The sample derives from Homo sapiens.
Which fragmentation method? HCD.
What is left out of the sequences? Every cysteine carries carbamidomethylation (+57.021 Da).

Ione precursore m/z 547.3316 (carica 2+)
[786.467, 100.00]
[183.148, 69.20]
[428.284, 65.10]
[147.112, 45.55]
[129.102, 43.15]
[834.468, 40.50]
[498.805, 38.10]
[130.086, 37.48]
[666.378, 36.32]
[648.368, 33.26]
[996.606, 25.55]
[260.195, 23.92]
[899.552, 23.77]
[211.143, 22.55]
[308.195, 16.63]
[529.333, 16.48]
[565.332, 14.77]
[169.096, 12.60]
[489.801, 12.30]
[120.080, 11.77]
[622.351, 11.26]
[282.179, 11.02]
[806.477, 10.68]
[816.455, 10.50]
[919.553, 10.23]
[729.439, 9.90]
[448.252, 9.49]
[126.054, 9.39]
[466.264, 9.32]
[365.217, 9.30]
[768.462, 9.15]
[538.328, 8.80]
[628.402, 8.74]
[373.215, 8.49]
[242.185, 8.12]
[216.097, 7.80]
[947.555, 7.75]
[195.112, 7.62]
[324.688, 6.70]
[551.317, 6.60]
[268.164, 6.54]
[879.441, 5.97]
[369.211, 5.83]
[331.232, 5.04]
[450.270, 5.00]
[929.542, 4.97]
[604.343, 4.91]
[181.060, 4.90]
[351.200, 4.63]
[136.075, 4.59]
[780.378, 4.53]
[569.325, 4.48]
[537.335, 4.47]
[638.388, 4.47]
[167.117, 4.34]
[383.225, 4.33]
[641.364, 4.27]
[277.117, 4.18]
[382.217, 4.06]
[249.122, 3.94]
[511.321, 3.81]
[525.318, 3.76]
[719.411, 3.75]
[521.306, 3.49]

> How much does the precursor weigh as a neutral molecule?
That works out to 1092.649 Da: (m/z − 1.00728) × 2.

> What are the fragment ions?
147.112 y1 +K | 260.195 y2 +L | 331.232 y3 +A | 428.284 y4 +P | 529.333 y5 +T | 628.402 y6 +V | 786.467 y8 +GT | 899.552 y9 +I | 996.606 y10 +P | 498.805 y10++ | 195.112 b2 +PP | 308.195 b3 +I | 365.217 b4 +G | 466.264 b5 +T | 565.332 b6 +V | 666.378 b7 +T | 834.468 b9 +PA | 947.555 b10 +L | 129.102 y1-H2O | 130.086 y1-NH3 | 242.185 y2-H2O | 511.321 y5-H2O | 768.462 y8-H2O | 489.801 y10-H2O++ | 448.252 b5-H2O | 648.368 b7-H2O | 816.455 b9-H2O | 929.542 b10-H2O | 167.117 a2 | 537.335 a6 | 638.388 a7 | 806.477 a9 | 919.553 a10 | 538.328 p-H2O++ | 169.096 int PA | 183.148 int PI-CO | 211.143 int PI | 268.164 int PIG | 282.179 int PAL | 369.211 int PIGT | 383.225 int TPAL | 569.325 int PIGTVT

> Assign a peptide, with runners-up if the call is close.
PPIGTVTPALK, probability 0.99